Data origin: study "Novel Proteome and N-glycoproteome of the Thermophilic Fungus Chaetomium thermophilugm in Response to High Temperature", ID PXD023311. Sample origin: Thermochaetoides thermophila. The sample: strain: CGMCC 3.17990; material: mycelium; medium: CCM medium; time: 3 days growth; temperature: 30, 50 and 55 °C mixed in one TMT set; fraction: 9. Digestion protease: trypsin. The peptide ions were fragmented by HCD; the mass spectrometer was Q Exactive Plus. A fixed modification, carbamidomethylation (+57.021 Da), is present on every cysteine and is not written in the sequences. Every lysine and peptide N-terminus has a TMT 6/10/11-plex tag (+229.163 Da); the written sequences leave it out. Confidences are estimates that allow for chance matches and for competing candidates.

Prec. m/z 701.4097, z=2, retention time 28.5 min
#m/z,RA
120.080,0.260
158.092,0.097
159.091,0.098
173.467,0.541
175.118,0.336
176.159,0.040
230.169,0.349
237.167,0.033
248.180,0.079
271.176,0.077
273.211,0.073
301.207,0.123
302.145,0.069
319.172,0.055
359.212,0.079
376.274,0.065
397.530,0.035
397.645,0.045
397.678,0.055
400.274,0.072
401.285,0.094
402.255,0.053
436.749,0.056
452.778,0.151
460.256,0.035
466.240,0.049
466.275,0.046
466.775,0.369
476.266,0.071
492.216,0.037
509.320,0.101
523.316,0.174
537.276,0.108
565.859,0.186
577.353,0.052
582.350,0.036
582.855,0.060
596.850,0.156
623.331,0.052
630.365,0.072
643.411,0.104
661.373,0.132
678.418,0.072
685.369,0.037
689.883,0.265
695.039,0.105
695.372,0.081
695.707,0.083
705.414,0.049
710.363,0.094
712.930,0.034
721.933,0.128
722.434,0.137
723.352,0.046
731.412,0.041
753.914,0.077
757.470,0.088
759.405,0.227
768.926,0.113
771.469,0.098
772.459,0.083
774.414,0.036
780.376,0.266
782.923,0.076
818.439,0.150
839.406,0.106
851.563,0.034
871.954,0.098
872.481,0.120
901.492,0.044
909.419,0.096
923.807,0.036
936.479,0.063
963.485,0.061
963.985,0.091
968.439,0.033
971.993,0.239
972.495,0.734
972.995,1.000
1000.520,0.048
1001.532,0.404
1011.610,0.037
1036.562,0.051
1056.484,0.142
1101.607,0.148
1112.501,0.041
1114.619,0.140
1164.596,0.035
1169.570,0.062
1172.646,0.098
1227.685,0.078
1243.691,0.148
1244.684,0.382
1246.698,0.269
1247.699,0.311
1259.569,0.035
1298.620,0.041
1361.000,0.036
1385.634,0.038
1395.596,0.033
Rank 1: AVTEELELLR - very high, 99%
Mods: only the fixed ones; Precursor error: -2.1 ppm; Backbone bonds with an ion: 9 of 9; Source protein: HTH La-type RNA-binding domain-containing protein (CTHT_0009940, G0S0G5); Organism: Chaetomium thermophilum; Neutral mass: 1400.805 Da
Ion assignments: y1-NH3 = 158.09 | y1 = 175.12 | cleaved tag = 230.17 | y2-NH3 = 271.18 | a1 = 273.21 | b1 = 301.21 | b2 = 400.27 | y3 = 401.29 | b4 = 630.37 | y5 = 643.41 | a5 = 731.41 | b5 = 759.41 | y6 = 772.46 | b6 = 872.48 | y7 = 901.49 | b7 = 1001.53 | y9 = 1101.61 | b8 = 1114.62 | b9 = 1227.69
Probable second peptide in the scan: EKSELFEGWAFGSR, charge 3, m/z 701.04; its peaks: y3 = 319.17 | y4 = 466.24 | y5 = 537.28 | y6 = 723.35 | y7 = 780.38 | y8 = 909.42 | y9 = 1056.48 | y10 = 1169.57